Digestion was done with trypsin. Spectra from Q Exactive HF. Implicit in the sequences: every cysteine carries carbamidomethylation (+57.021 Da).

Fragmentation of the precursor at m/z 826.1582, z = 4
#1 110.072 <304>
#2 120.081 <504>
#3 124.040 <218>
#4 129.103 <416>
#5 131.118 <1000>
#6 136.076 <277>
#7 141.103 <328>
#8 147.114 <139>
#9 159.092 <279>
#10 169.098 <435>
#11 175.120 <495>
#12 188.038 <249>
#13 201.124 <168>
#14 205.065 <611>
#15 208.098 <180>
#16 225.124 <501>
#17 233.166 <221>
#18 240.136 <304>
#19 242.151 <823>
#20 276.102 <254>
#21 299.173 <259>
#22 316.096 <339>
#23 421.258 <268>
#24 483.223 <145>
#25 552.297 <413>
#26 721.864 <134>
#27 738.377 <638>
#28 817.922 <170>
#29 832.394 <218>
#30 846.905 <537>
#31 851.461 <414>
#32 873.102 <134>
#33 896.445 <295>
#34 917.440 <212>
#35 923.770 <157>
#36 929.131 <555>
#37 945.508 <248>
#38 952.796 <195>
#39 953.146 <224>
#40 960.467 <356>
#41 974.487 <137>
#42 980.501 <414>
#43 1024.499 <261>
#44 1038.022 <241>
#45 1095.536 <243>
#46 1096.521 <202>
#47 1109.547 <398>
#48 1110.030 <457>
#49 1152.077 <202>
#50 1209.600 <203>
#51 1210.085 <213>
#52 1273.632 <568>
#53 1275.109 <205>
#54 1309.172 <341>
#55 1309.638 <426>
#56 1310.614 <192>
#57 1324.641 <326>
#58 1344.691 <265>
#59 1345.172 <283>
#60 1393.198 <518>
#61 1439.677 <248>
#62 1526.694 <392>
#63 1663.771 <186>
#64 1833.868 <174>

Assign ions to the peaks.
  242.15 b2
  738.38 y5
  205.07 GM[+15.9949] internal
  1273.63 y22(2+)
  929.13 y25(3+)
  1393.20 y25(2+)
  120.08 Imm-F
  225.12 b2-NH3
  175.12 y1
  169.10 AP internal
  980.50 y7
  851.46 y6
  552.30 y4
  1109.55 y8
  1526.69 y12
  141.10 AP-CO internal
  1324.64 y10
  240.14 APA internal
  110.07 Imm-H
  159.09 Imm-W
  421.26 y3
  1024.50 b21-NH3(2+)
  299.17 b3
  276.10 GM[+15.9949]A internal
  1439.68 y11
  1095.54 y18(2+)
  1038.02 y17(2+)
  832.39 y13(2+)
  917.44 y15(2+)
  1209.60 y20(2+)
  1152.08 y19(2+)
  952.80 y26(3+)
  1663.77 y13
  1833.87 y15
  483.22 PAAGAD internal
  873.10 y23(3+)

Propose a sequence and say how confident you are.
{"LQGM[+15.9949]APAAGADLDKIGLHSDSQEELWMFVR": "secure, 99%"}